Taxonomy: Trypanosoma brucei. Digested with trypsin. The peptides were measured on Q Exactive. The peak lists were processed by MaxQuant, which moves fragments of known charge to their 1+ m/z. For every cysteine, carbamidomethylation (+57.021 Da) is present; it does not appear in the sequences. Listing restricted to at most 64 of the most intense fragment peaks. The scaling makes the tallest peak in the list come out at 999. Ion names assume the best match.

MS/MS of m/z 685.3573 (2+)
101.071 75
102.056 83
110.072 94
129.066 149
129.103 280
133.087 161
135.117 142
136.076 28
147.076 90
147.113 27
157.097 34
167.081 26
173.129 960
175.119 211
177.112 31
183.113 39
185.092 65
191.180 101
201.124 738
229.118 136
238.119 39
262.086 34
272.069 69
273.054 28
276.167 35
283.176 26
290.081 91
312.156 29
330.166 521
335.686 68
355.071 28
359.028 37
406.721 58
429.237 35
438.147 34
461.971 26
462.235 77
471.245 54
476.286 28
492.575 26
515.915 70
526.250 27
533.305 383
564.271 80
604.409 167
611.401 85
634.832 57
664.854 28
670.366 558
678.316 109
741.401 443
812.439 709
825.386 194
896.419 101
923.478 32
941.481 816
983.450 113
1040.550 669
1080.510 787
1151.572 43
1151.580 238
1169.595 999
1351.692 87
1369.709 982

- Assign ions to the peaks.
  175.119 [y_1+]; 276.167 [y_2+]; 476.286 [y_4+]; 533.305 [y_5+]; 670.366 [y_6+]; 335.686 [y_6++]; 741.401 [y_7+]; 812.439 [y_8+]; 406.721 [y_8++]; 941.481 [y_9+]; 471.245 [y_9++]; 1040.550 [y_10+]; 1169.595 [y_11+]; 634.832 [y_12++]; 201.124 [b_2+]; 330.166 [b_3+]; 429.237 [b_4+]; 923.478 [y_9-H2O+]; 462.235 [y_9-H2O++]; 1151.580 [y_11-H2O+]; 183.113 [b_2-H2O+]; 312.156 [b_3-H2O+]; 173.129 [a_2+]; 1369.709 [precursor+]; 229.118 [int(VE)]; 102.056 [immonium E]; 110.072 [immonium H]

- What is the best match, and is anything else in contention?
  TVEVEAAHGTVTR
P(correct): 0.99

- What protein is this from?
  Isocitrate dehydrogenase [NADP] (Tb11.03.0230, Q387G0), residues 301 to 313.